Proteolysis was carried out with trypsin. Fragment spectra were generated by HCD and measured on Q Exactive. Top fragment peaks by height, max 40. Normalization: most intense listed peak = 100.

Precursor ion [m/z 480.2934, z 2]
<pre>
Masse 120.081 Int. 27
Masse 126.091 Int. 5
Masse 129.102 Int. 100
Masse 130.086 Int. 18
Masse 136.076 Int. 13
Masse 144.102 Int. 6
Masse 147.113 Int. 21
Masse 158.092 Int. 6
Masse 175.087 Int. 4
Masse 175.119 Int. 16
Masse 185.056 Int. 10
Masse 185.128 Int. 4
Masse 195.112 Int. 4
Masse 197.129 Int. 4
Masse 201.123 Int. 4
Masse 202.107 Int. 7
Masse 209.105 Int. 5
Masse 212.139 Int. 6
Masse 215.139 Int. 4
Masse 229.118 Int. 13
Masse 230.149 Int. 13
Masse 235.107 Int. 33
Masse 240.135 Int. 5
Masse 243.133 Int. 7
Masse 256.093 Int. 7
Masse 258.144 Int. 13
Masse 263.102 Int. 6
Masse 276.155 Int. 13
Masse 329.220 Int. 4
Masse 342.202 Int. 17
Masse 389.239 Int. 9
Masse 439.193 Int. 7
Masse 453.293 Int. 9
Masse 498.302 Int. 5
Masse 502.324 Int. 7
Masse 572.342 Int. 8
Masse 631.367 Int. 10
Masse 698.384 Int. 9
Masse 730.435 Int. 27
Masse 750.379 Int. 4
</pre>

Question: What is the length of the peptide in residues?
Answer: It has 8 residues.

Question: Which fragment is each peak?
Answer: 147.113: y1 +K, 276.155: y2 +E, 389.239: y3 +I, 502.324: y4 +L, 631.367: y5 +E, 730.435: y6 +V, 230.149: b2 +TK, 329.220: b3 +V, 129.102: y1-H2O, 130.086: y1-NH3, 258.144: y2-H2O, 212.139: b2-H2O, 342.202: int(VEL)

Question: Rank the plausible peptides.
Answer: TKVELIEK
Match confidence: 0.99

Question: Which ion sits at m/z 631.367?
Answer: You are looking at y5 at m/z 631.367, which corresponds to the last 5 residues (ELIEK), charge 1+.